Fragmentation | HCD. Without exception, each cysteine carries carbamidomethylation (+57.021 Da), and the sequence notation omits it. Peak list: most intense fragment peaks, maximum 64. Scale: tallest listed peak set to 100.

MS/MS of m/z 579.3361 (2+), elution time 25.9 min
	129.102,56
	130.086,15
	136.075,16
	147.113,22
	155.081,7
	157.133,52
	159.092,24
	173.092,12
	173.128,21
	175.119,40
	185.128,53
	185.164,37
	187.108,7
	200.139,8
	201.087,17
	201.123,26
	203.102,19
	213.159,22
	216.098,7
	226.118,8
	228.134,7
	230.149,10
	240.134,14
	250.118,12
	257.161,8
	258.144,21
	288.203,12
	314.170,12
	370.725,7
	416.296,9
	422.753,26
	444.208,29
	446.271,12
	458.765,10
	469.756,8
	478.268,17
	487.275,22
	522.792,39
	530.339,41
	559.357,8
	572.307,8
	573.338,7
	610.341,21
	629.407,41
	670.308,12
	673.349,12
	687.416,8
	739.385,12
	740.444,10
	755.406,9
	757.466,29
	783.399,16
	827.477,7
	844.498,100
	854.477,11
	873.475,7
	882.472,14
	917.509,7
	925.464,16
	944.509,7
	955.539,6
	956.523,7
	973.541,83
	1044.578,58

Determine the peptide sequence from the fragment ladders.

Given a precursor m/z of 579.3361 and a charge of 2+, the neutral mass equals 1156.658 Da.

y ladder, read from the C-terminal end, beginning with water plus a proton (19.018):
y1 175.119: +156.101 = R
y2 288.203: +113.084 = L/I
y3 416.296: +128.093 = K
y4 530.339: +114.043 = N
y5 629.407: +99.068 = V
y6 757.466: +128.059 = Q
y7 844.498: +87.032 = S
y8 973.541: +129.043 = E
y9 1044.578: +71.037 = A
Remaining mass between the last y ion and MH+: 113.09 = L/I

Beginning at a proton (1.007), read the b ions from the N-terminus:
b2 185.128: +184.121 = tentatively A + L/I, order unknown
b3 314.170: +129.042 = E

Record: peptide IAESQVNKLR, matched; mass 1156.656 Da, calculated. The masses do not tell L from I, so that choice is not read from the ladders.

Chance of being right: 99%
Annotation: y7 at 844.498, y8 at 973.541, y9 at 1044.578, b2 at 185.128, a2 at 157.133, y4 at 530.339, y5 at 629.407, y1 at 175.119, y9 2+ at 522.792, y6 at 757.466, int(ESQV) at 444.208, y7 2+ at 422.753, y8 2+ at 487.275, int(AE) at 201.087, y8-H2O 2+ at 478.268, int(AE-CO) at 173.092, b3 at 314.170, y2 at 288.203, y6-NH3 at 740.444, y3 at 416.296, int(QV-CO) at 200.139, int(SQ) at 216.098, y6-NH3 2+ at 370.725, int(QV) at 228.134, y7-NH3 at 827.477, y8-H2O at 955.539